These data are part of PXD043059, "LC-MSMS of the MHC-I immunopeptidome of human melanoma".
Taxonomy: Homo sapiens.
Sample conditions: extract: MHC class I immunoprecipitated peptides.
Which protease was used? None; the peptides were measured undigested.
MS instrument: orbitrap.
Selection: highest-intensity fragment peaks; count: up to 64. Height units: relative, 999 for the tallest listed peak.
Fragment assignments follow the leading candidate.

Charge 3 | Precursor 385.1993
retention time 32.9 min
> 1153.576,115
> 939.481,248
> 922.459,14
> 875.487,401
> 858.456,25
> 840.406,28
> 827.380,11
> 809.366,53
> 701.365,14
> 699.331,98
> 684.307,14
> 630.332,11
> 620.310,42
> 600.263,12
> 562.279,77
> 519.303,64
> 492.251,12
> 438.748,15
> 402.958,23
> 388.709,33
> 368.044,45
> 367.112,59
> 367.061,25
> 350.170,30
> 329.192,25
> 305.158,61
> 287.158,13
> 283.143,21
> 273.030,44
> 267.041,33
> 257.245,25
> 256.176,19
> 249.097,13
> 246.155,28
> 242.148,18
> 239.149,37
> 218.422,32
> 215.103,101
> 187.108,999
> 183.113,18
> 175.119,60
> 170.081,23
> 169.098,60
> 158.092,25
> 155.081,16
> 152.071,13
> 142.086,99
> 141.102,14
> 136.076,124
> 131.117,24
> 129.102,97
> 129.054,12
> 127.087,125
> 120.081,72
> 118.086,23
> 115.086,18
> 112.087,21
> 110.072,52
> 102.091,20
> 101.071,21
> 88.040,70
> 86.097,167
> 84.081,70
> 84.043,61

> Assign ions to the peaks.
175.119: y1+; 246.155: y2+; 684.307: y5+; 840.406: y6+; 939.481: y7+; 215.103: b2+; 158.092: y1-NH3+; 329.192: y3-CH4SO+; 492.251: y4-CH4SO+; 620.310: y5-CH4SO+; 875.487: y7-CH4SO+; 922.459: y7-NH3+; 88.040: a1+; 187.108: a2+; 1153.576: prec+; 256.176: internal VR; 84.043: imm. Q-NH3; 101.071: imm. Q; 112.087: imm. R-NH3; 136.076: imm. Y

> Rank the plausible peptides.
{"DVVRQYM(+15.99)AR": "95%"}

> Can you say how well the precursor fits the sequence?
+4.4 ppm, based on a calculated m/z of 385.1976.

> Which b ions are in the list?
b2.

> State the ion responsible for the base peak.
The peak at m/z 187.108 is assigned to a2+, which represents the first 2 residues (DV), charge 1+, minus CO.